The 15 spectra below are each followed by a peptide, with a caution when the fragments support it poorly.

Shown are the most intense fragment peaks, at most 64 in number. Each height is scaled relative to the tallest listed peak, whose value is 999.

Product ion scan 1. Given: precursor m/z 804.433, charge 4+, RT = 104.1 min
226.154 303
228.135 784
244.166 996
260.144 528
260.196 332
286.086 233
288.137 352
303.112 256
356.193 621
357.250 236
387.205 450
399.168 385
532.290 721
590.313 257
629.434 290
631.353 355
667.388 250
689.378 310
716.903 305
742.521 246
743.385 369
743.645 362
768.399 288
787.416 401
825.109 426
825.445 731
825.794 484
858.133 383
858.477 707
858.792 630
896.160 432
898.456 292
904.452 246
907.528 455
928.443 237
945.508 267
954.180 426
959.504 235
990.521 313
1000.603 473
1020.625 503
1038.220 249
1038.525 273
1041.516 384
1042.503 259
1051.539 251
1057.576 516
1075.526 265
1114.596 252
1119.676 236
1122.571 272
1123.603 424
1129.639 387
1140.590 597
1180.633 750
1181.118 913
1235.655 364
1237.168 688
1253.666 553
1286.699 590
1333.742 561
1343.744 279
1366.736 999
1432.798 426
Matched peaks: 228.135 b2+, 1180.633 y20++, 825.445 b14-H2O++, 1237.168 y21++, 356.193 b3+, 1286.699 y22++, 1333.742 y11+, 1000.603 y8+, 387.205 C[Propionamide]LV internal, 825.109 y21+++, 1432.798 y12+, 787.416 y20+++, 1129.639 y9+, 858.133 y22+++, 260.196 y2+, 716.903 y12++, 629.434 y5+, 1114.596 y19-NH3++, 742.521 y6+
Call: NLQC[Propionamide]LVIDEADRILDVGFEEELKQIIK
Probability correct: 0.90
Formula: C142H236N36O46S; Protein's organism: Homo sapiens; Order not fixed by the main ion series: N1-L2, C4-L5, D8-D15, G17-F18, K23-I25, I26-K27

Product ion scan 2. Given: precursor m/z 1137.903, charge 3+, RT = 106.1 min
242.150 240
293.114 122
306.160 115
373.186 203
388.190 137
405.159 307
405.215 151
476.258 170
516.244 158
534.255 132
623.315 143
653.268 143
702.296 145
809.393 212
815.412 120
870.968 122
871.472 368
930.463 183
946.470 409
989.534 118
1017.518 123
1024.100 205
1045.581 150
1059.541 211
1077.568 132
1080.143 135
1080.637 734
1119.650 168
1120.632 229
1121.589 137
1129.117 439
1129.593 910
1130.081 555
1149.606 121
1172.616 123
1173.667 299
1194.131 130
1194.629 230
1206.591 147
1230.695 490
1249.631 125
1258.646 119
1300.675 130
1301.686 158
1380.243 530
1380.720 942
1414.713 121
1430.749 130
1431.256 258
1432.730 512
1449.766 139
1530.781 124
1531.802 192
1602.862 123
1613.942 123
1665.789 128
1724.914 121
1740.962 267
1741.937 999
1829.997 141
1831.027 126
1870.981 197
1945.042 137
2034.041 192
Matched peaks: 1380.243 y24++, 405.159 b3+, 1173.667 y10+, 1431.256 y25++ isotope, 1194.629 y21++ isotope, 1045.581 y9+, 653.268 b5+, 1829.997 y16+, 1945.042 y17+, 1430.749 y25++, 1194.131 y21++, 1249.631 y22-NH3++, 1613.942 y14+, 1149.606 y20-H2O++
Call: SMWFTPFQAEEIDTDLDLVKVDLIELSEK
Probability correct: 0.90
Formula: C155H239N33O51S; Protein's organism: Homo sapiens; Order not fixed by the main ion series: S1-W3, P6-Q8, A9-I12, T14-D15, L16-V19, V21-K29

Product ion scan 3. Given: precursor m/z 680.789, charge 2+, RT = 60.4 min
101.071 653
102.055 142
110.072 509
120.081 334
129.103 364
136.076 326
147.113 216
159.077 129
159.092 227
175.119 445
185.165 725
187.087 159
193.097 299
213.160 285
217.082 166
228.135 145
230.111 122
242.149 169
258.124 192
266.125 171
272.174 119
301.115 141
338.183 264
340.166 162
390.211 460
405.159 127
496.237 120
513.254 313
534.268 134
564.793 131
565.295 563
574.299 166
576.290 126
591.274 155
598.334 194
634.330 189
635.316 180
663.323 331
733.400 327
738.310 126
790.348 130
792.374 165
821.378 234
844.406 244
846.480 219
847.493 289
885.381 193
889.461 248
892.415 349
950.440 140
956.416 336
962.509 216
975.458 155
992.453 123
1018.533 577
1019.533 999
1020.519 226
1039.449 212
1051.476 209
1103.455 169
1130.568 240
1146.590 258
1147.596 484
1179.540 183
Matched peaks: 175.119 y1+, 892.415 y8-CH4SO+, 956.416 y8+, 120.081 imm(F), 821.378 y7-CH4SO+, 159.092 imm(W), 1039.449 y9-CH4SO+, 885.381 y7+, 258.124 b2+, 1103.455 y9+, 591.274 y5+, 102.055 imm(E), 405.159 b3+, 738.310 y6+
Call: AWM[Oxidation]AFM[Oxidation]SEAER
Probability correct: 0.90
Formula: C58H85N15O19S2; Protein's organism: Homo sapiens; Order not fixed by the main ion series: A1-W2, S7-E10

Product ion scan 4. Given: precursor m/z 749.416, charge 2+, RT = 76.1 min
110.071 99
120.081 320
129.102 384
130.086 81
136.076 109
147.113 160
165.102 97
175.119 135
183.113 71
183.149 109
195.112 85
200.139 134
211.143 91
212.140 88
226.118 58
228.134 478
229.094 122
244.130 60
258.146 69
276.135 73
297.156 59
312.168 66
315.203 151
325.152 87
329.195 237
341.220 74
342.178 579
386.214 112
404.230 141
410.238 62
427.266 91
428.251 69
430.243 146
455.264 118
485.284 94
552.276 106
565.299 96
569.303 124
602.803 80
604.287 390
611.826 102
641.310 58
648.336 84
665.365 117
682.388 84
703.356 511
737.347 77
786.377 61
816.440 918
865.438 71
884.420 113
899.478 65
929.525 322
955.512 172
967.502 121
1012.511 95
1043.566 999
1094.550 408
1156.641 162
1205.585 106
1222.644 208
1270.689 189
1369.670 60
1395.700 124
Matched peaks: 1043.566 y9+, 816.440 y7+, 342.178 b3+, 703.356 y6+, 228.134 b2+, 604.287 y5+, 929.525 y8+, 329.195 y3+, 1270.689 y11+, 1156.641 y10+, 430.243 y4+, 175.119 y1+, 200.139 a2+, 569.303 b5+, 229.094 NN internal, 455.264 b4+, 665.365 b6-NH3+, 552.276 b5-NH3+, 427.266 a4+, 325.152 b3-NH3+, 682.388 b6+, 341.220 INI internal, 312.168 y3-NH3+
Call: INNINILVC[Propionamide]TPGR
Probability correct: 0.99
Formula: C64H112N20O19S; Protein's organism: Homo sapiens; Order not fixed by the main ion series: I1-N2, P11-G12

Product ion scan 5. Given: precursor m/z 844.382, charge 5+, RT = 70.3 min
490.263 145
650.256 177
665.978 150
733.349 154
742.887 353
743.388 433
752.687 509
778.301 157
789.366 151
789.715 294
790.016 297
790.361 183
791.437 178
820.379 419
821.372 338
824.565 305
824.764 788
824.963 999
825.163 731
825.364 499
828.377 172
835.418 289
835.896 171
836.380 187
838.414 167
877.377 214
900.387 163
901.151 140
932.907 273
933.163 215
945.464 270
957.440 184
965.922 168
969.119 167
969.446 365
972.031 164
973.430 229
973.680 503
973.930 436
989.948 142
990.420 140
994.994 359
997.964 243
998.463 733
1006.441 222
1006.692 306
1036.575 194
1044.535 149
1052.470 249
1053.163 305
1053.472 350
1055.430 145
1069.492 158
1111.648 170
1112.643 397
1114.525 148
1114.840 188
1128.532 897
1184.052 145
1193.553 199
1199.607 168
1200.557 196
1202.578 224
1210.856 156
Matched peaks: 824.963 y33^5 2nd isotope, 1128.532 y19++, 824.764 y33^5 isotope, 998.463 y17++, 825.163 y33^5 3rd isotope, 752.687 y19+++, 820.379 y7+, 969.446 y24+++ isotope, 824.565 y33^5, 1052.470 y26+++, 877.377 b7+, 957.440 y8+, 828.377 y14++, 969.119 y24+++, 733.349 y6+, 665.978 y17+++, 490.263 y4+, 1184.052 y20-NH3++, 989.948 y17-NH3++
Call: VPMYEEQWSYYDDKQPYPSRPPFDNQHSQDLDSR
Probability correct: 0.90
Formula: C187H261N49O62S; Protein's organism: Homo sapiens; Order not fixed by the main ion series: P2-Q7, S9-Y10, Y11-Q15, P16-Y17, P18-R20, P21-Q26, Q29-D30, L31-R34

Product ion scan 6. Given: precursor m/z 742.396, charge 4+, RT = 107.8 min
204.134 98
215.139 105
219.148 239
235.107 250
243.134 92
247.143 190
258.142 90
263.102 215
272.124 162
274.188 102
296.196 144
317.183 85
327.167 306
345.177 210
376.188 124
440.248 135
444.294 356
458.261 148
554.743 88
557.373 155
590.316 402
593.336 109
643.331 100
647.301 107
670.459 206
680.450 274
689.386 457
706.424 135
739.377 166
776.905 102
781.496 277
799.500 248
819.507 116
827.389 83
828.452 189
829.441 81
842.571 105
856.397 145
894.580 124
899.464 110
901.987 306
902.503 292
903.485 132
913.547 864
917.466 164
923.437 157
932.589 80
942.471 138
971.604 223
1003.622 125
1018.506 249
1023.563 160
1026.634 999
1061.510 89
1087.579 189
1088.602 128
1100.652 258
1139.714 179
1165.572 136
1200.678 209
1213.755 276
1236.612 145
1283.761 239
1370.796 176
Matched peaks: 901.987 y16++, 219.148 a2+, 1200.678 y11+, 247.143 b2+, 828.452 y15++, 1087.579 y10+, 1023.563 y18++
Call: VFLSLMETGWFDNLLLDIDKADAIVK
Probability correct: 0.60

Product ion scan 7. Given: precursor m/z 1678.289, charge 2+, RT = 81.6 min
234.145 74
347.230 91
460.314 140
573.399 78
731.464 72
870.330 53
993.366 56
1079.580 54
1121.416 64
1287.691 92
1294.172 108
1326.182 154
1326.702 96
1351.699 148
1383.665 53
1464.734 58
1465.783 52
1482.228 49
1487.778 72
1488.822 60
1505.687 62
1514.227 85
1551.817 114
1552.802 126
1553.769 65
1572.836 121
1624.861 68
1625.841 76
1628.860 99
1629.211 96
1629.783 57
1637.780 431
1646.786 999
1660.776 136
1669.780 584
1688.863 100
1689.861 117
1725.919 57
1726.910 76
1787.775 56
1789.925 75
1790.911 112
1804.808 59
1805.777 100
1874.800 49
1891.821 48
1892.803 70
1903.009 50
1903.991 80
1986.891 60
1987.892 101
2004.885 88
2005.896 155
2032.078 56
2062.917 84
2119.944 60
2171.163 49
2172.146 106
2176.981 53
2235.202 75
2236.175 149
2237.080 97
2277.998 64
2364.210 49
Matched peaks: 1669.780 p-NH3++, 2005.896 b17+ isotope, 1351.699 y15+, 460.314 y4+, 1689.861 y18+ isotope, 1551.817 y17+, 1987.892 b17-NH3+, 1688.863 y18+, 1287.691 y15-CH4SO+, 347.230 y3+, 2004.885 b17+, 573.399 y5+, 1726.910 y19-CH4SO+ isotope, 1789.925 y19+, 234.145 y2+, 731.464 y7+, 1624.861 y18-CH4SO+, 1121.416 b9+, 1986.891 b17-H2O+, 1725.919 y19-CH4SO+, 993.366 b8+, 1079.580 y11+, 1903.009 y20+, 2171.163 y23-CH4SO+, 1874.800 b16-NH3+, 1891.821 b16+
Call: EAESC[Propionamide]DC[Propionamide]LQGFQLTHSLGGGTGSGM[Oxidation]GTLLISK
Probability correct: 0.45
Alternatives: EAESC[Propionamide]DC[Propionamide]LQGFQLTHSLGGGTGSGM[Oxidation]GTLLLSK (prob. 0.45)
These differ only by I and L, which have the same mass.

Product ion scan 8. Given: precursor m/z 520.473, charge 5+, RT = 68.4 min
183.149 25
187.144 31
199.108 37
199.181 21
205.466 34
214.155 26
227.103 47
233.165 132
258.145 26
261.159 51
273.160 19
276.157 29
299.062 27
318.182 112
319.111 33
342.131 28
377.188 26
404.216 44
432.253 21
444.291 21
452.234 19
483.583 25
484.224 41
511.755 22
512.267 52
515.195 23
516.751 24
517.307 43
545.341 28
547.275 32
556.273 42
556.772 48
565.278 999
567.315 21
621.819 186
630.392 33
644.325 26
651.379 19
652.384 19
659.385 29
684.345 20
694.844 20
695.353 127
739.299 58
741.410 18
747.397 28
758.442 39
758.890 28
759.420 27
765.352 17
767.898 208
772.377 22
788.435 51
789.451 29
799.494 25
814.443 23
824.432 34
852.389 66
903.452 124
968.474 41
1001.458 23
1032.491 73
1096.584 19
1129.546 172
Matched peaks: 767.898 y12++, 512.267 y12+++, 824.432 y13++, 276.157 y2+, 758.890 y12-H2O++, 258.145 y2-H2O+, 567.315 y4+
Call: VSSTHYYLLPERPPYLDKYEK
Probability correct: 0.60

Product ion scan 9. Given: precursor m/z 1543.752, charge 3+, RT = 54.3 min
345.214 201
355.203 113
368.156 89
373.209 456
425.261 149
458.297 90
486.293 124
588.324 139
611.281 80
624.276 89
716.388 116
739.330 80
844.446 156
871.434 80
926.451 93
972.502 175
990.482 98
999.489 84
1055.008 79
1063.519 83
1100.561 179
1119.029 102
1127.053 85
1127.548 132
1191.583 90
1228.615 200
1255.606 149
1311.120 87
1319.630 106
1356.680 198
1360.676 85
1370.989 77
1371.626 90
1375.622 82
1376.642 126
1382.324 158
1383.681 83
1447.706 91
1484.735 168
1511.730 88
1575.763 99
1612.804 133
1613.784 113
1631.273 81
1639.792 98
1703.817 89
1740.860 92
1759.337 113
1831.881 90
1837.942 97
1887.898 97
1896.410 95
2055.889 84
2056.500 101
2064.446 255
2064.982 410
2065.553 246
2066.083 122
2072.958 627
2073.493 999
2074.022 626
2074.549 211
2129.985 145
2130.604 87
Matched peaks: 373.209 b4+, 345.214 a4+, 1228.615 y9+, 1356.680 y10+, 1100.561 y8+, 972.502 y7+, 1484.735 y11+, 844.446 y6+, 425.261 y3+, 588.324 y4+, 1612.804 y12+, 1127.548 y17++ isotope, 486.293 b5+, 716.388 y5+, 355.203 b4-H2O+, 990.482 y15-NH3++, 926.451 y14-NH3++, 1740.860 y13+, 458.297 a5+, 1127.053 y17++, 611.281 PEQQQ internal
Call: STAILPEQQQQQQQQQQQQQQQQQQQQQQQQQQYHIR
Probability correct: 0.90
Formula: C189H302N68O69; Protein's organism: Homo sapiens; Order not fixed by the main ion series: S1-I4, P6-Q20, H35-R37

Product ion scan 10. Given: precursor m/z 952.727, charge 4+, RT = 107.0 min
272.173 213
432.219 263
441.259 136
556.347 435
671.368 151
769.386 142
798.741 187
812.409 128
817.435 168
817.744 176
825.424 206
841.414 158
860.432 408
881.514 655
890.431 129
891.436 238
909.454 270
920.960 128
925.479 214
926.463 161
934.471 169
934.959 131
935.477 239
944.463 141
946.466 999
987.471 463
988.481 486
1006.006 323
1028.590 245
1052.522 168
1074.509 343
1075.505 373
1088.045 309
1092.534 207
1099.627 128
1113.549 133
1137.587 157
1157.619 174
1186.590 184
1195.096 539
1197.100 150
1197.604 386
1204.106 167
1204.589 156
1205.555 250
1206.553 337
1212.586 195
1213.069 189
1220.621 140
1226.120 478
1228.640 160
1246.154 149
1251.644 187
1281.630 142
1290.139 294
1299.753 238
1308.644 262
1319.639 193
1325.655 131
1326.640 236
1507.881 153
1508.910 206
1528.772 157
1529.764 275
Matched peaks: 881.514 y8+, 988.481 y18-H2O++, 556.347 y5+, 1529.764 b14+, 1028.590 y9+, 1299.753 b12+, 1157.619 y10+, 817.435 b7+, 1228.640 y11+, 671.368 y6+, 441.259 y8++, 934.959 y34++++
Call: ALELLNYLAALNDDGDLTELGSMM[Oxidation]AEFPLDPQLAK
Probability correct: 0.55
Alternatives: ALELLNYLAALNDDGDLTELGSM[Oxidation]MAEFPLDPQLAK (prob. 0.35)
The site of the modification is ambiguous.
Protein's organism: Homo sapiens

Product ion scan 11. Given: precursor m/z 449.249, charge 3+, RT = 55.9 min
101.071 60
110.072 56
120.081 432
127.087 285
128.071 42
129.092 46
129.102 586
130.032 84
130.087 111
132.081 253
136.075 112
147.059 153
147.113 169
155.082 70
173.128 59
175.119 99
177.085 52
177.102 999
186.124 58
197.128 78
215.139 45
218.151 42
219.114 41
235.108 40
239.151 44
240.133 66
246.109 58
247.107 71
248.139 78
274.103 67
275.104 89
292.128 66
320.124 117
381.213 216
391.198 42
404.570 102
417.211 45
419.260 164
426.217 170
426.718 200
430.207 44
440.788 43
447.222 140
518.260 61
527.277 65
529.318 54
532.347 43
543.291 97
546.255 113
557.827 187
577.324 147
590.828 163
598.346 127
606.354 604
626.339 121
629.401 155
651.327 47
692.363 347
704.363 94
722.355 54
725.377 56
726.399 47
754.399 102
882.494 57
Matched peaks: 129.102 y1-H2O+, 147.113 y1+, 419.260 y4+, 629.401 y6+, 130.087 y1-NH3+, 543.291 b4+, 430.207 b3+, 532.347 y5+
Call: DKWLC[Propionamide]PLSGKK
Probability correct: 0.90
Formula: C61H100N16O16S; Protein's organism: Homo sapiens; Order not fixed by the main ion series: D1-W3, S8-K10

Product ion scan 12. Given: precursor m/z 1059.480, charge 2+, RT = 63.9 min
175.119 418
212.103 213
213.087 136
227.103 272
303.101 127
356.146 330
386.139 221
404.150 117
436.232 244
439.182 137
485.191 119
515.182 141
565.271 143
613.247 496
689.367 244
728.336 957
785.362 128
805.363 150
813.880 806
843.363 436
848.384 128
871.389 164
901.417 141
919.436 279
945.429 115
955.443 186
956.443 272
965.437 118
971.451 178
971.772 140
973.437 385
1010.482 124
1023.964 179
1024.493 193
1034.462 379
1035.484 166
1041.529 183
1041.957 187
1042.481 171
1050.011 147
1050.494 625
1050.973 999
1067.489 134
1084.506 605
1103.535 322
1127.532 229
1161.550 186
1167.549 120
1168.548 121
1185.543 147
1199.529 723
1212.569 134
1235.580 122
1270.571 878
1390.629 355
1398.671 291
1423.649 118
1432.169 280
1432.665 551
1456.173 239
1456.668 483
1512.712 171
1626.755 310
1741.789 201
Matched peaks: 1050.973 p-NH3++, 728.336 y5+, 1270.571 y10+, 813.880 y14++, 1199.529 y9+, 1050.494 p-H2O++, 1084.506 y8+, 843.363 y6+, 175.119 y1+, 973.437 y17++, 1034.462 b11+, 1390.629 b14+, 1626.755 y14+, 1398.671 y11+, 919.436 b10+, 956.443 y7+, 436.232 y3+, 212.103 b3-H2O+, 1741.789 y15+, 1023.964 y18++, 1512.712 y12+, 871.389 y15++, 805.363 y14-NH3++, 565.271 y4+, 901.417 b10-H2O+, 1067.489 y8-NH3+, 785.362 y13++, 848.384 b9+
Call: ATGFDGGNKADQLDYENFR
Probability correct: 0.99
Formula: C91H132N26O33; Protein's organism: Homo sapiens; Order not fixed by the main ion series: G3-F4, N17-F18

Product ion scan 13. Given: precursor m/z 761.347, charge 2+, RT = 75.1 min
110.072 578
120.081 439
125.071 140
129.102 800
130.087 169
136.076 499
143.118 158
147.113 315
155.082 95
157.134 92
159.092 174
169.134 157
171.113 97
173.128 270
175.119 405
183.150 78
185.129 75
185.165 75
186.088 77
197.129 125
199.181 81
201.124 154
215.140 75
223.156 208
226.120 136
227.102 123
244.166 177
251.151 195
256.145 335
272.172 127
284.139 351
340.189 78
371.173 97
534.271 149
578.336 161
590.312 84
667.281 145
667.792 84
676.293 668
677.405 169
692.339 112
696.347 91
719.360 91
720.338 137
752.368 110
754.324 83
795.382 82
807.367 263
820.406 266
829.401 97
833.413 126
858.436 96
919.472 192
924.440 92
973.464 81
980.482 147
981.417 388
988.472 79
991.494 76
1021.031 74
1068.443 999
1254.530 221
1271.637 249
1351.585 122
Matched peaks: 1068.443 y9+, 676.293 y11++, 175.119 y1+, 981.417 y8+, 807.367 y7+, 1254.530 y10+, 159.092 imm(W), 143.118 a2+, 534.271 y4+, 667.281 y11-H2O++, 720.338 y6+, 1351.585 y11+, 371.173 PWS internal, 171.113 b2+
Call: GLPWSC[Propionamide]SADEVMR
Probability correct: 0.99
Formula: C64H100N18O21S2; Protein's organism: Homo sapiens; Order not fixed by the main ion series: G1-L2, A8-D9, E10-M12

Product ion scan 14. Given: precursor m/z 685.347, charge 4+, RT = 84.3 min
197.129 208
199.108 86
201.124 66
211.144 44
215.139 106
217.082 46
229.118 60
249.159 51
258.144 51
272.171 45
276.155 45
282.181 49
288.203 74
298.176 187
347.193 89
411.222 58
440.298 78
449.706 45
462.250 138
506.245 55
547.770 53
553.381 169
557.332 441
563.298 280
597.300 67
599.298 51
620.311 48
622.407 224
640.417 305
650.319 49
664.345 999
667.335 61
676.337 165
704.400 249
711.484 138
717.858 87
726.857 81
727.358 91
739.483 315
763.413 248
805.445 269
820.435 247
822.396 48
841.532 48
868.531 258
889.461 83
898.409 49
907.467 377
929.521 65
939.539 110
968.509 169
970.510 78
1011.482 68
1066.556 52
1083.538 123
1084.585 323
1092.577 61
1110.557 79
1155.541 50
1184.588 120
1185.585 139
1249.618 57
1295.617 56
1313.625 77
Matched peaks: 664.345 y5+, 907.467 y8+, 563.298 y4+, 763.413 y6+, 820.435 y7+, 197.129 b2-H2O+, 298.176 b3-H2O+, 462.250 y3+, 215.139 b2+, 889.461 y8-H2O+, 1313.625 y12+, 288.203 y2+, 1249.618 y12-CH4SO+, 1295.617 y12-H2O+, 258.144 VSA internal, 1155.541 y10+
Call: LTTPTYGDLNHLVSATM[Oxidation]SGVTTC[Propionamide]LR
Probability correct: 0.90
Formula: C116H192N32O40S2; Order not fixed by the main ion series: L1-T2, T3-V13, S14-A15, T16-M17, L24-R25

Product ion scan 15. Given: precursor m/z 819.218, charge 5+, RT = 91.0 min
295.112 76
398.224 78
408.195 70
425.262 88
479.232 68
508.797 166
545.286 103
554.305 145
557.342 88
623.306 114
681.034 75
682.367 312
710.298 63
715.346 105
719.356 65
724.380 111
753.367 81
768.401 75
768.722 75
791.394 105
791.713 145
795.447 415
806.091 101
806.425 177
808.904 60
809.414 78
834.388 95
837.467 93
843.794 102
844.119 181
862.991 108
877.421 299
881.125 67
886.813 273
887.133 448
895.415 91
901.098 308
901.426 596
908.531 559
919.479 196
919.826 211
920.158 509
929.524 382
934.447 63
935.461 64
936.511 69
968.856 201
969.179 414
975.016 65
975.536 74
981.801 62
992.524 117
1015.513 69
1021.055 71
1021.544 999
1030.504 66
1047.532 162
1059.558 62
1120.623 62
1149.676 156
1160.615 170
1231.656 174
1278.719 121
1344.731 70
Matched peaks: 901.426 b23+++ isotope, 908.531 y7+, 795.447 y6+, 682.367 y5+, 901.098 b23+++, 877.421 b15++, 1149.676 y9+, 554.305 y4+, 1278.719 y10+, 623.306 b16+++, 724.380 b6+, 791.394 b20+++, 715.346 b18+++, 834.388 b21+++, 837.467 b7+, 425.262 y3+, 398.224 y6++, 975.016 y16++, 934.447 b16++, 981.801 b25+++, 808.904 b14++
Call: KPC[Propionamide]PVQIVLAHEDDHNFELDEEALEQILLQEHIR
Probability correct: 0.90
Formula: C180H283N49O58S; Protein's organism: Homo sapiens; Order not fixed by the main ion series: K1-Q6, V8-D14, F17-E18, L19-D20, E22-A23, Q26-I27, H32-R34

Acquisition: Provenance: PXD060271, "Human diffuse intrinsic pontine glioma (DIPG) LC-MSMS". Sample source (organism): Homo sapiens. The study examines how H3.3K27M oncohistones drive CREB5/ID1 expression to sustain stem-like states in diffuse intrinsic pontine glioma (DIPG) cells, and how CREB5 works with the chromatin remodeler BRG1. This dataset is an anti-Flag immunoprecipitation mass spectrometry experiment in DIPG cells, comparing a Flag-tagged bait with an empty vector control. Proteins were subjected to digestion with trypsin. The instrument in this experiment was Q Exactive HF; ions were fragmented by HCD.